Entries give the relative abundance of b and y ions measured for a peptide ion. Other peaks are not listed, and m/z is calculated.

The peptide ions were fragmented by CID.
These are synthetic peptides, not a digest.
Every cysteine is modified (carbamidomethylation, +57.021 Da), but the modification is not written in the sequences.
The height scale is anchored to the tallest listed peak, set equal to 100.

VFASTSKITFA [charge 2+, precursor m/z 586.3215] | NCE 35
237.123:29 "y2+"
247.144:34 "b2+"
318.181:20 "b3+"
338.171:11 "y3+"
384.219:3 "y7++"
405.213:9 "b4+"
417.740:1 "b8++"
427.735:1 "y8++"
451.255:7 "y4+"
463.253:4 "y9++"
468.263:9 "b9++"
506.261:18 "b5+"
536.787:9 "y10++"
541.798:100 "b10++"
579.350:10 "y5+"
593.293:3 "b6+"
666.382:31 "y6+"
721.388:12 "b7+"
767.430:25 "y7+"
834.472:39 "b8+"
854.462:45 "y8+"
925.499:84 "y9+"
935.520:79 "b9+"
1072.567:2 "y10+"
1082.588:4 "b10+"

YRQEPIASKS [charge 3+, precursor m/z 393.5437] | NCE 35
196.611:5 "y4++"
234.145:19 "y2+"
289.140:40 "b4++"
301.679:94 "y6++"
320.172:5 "b2+"
321.177:18 "y3+"
337.666:100 "b5++"
366.200:3 "y7++"
392.214:2 "y4+"
430.230:23 "y8++"
448.230:5 "b3+"
473.243:2 "b8++"
505.298:21 "y5+"
537.291:2 "b9++"
577.273:55 "b4+"
602.351:24 "y6+"
674.326:13 "b5+"
787.410:3 "b6+"

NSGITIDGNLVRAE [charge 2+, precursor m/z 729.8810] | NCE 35
219.098:3 "y2+"
259.104:19 "b3+"
372.188:19 "b4+"
375.199:59 "y3+"
437.225:3 "y8++"
473.235:10 "b5+"
474.267:25 "y4+"
544.291:2 "y10++"
586.320:16 "b6+"
587.351:18 "y5+"
600.833:3 "y11++"
620.836:72 "b12++"
629.344:4 "y12++"
656.354:57 "b13++"
672.859:6 "y13++"
701.346:29 "b7+"
758.368:35 "b8+"
872.411:6 "b9+"
873.442:91 "y8+"
985.495:16 "b10+"
986.527:40 "y9+"
1084.563:36 "b11+"
1087.574:100 "y10+"
1200.658:4 "y11+"
1240.664:10 "b12+"
1257.680:6 "y12+"
1311.702:2 "b13+"

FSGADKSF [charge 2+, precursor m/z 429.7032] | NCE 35
166.086:8 "y1+"
235.108:41 "b2+"
253.118:3 "y2+"
292.129:2 "b3+"
347.164:2 "b7++"
356.169:3 "y7++"
363.166:5 "b4+"
381.213:3 "y3+"
478.193:3 "b5+"
496.240:11 "y4+"
567.277:6 "y5+"
606.288:5 "b6+"
624.299:100 "y6+"
693.320:12 "b7+"
711.331:19 "y7+"

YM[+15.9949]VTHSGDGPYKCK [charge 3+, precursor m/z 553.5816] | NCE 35
307.143:4 "y2+"
311.106:14 "b2+"
348.181:4 "y5++"
368.160:3 "b6++"
376.692:69 "y6++"
410.174:4 "b3+"
435.238:2 "y3+"
454.184:5 "b8++"
462.716:1 "y8++"
482.695:2 "b9++"
506.232:10 "y9++"
511.222:3 "b4+"
531.221:4 "b10++"
574.761:10 "y10++"
598.302:6 "y4+"
625.285:28 "y11++"
648.281:3 "b5+"
674.819:100 "y12++"
676.801:2 "b12++"
695.354:3 "y5+"
735.313:2 "b6+"
748.337:18 "y13++"
752.376:10 "y6+"
756.816:3 "b13++"
792.334:2 "b7+"
867.403:17 "y7+"
907.361:21 "b8+"
924.424:2 "y8+"
1011.456:3 "y9+"

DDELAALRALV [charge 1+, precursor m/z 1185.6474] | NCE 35
544.225:1 "b5+"
571.393:1 "y5+"
615.262:3 "b6+"
642.430:2 "y6+"
713.467:2 "y7+"
728.346:2 "b7+"
826.551:24 "y8+"
884.447:10 "b8+"
955.594:100 "y9+"
1068.568:10 "b10+"
1070.620:65 "y10+"

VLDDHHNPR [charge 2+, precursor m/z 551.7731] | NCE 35
175.119:9 "y1+"
213.160:6 "b2+"
262.140:6 "y4++"
272.172:21 "y2+"
330.670:24 "y5++"
386.215:30 "y3+"
388.183:21 "y6++"
416.191:21 "b7++"
443.214:15 "b4+"
445.697:27 "y7++"
464.717:6 "b8++"
502.239:30 "y8++"
523.274:100 "y4+"
580.273:18 "b5+"
660.332:33 "y5+"
717.331:21 "b6+"
775.359:9 "y6+"
831.374:21 "b7+"
890.386:15 "y7+"
928.427:3 "b8+"

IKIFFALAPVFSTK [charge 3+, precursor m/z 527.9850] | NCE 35
242.186:2 "b2+"
335.193:1 "y3+"
339.695:63 "y6++"
360.726:3 "b6++"
375.213:17 "y7++"
417.268:11 "b7++"
431.755:6 "y8++"
452.786:77 "b8++"
467.274:2 "y9++"
482.261:7 "y4+"
501.313:3 "b9++"
502.339:2 "b4+"
540.808:1 "y10++"
550.847:1 "b10++"
581.329:3 "y5+"
649.407:2 "b5+"
670.884:1 "y12++"
678.382:100 "y6+"
720.444:9 "b6+"
749.419:14 "y7+"
833.528:10 "b7+"
862.503:3 "y8+"
904.565:18 "b8+"

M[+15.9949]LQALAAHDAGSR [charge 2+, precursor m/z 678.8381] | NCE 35
261.127:7 "b2+"
262.151:1 "y2+"
319.172:7 "y3+"
357.170:2 "y7++"
389.185:18 "b3+"
390.210:48 "y4+"
449.230:3 "y9++"
460.222:21 "b4+"
484.237:4 "b9++"
505.237:25 "y5+"
519.755:1 "b10++"
548.778:25 "y11++"
573.307:14 "b5+"
591.782:2 "b12++"
605.320:6 "y12++"
642.295:53 "y6+"
644.344:19 "b6+"
713.333:69 "y7+"
715.381:13 "b7+"
784.370:100 "y8+"
852.440:15 "b8+"
897.454:44 "y9+"
967.467:39 "b9+"
968.491:56 "y10+"
1038.504:5 "b10+"
1095.525:2 "b11+"
1096.549:20 "y11+"
1182.557:2 "b12+"
1209.633:2 "y12+"